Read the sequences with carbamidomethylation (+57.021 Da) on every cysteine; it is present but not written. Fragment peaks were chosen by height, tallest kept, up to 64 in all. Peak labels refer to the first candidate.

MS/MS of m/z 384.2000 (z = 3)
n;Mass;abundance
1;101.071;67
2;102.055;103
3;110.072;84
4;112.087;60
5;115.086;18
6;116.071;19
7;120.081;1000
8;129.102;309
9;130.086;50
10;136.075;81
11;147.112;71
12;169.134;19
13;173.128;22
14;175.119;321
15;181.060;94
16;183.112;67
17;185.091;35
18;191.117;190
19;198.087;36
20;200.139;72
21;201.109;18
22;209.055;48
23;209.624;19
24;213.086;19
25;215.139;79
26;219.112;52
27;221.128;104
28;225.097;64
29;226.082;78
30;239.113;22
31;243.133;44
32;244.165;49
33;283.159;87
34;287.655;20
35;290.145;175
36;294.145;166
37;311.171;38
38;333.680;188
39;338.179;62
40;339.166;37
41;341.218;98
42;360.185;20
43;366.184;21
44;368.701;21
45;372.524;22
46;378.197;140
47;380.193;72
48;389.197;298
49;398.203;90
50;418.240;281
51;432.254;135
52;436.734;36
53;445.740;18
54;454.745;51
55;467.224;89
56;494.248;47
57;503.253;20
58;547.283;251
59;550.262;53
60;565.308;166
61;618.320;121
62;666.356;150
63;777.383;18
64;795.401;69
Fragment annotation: y1 +R at 175.119 | y2 +D at 290.145 | y3 +K at 418.240 | y3^2 at 209.624 | y4 +F at 565.308 | y4^2 at 283.159 | y5 +T at 666.356 | y5^2 at 333.680 | y6 +E at 795.401 | y6^2 at 398.203 | y7^2 +L at 454.745 | y3-17^2 at 201.109 | y6-18 at 777.383 | y6-18^2 at 389.197 | y7-18^2 at 445.740 | y8-17^2 at 503.253 | b2-18 at 225.097 | b2-17 at 226.082 | b3-18 at 338.179 | b3-17 at 339.166 | b4-18 at 467.224 | a1 at 101.071 | precursor-18^3 at 378.197 | internal-LE-28 at 215.139 | internal-LE at 243.133 | imm(E) at 102.055 | imm(R-17) at 112.087 | imm(F) at 120.081
Best match: QNLETFKDR
Confidence: high
PTMs: none | Formula: C49H79N15O17 | Mass error: +0.3 ppm | Backbone bonds with an ion: 7 of 8 | Precursor neutral mass: 1149.578 Da | Order not shown by the fragments: Q1-N2

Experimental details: The sample comes from Homo sapiens. The sample: material: ejaculated spermatozoa. The peptides come from proteins digested with trypsin. Note that fragmentation was by HCD.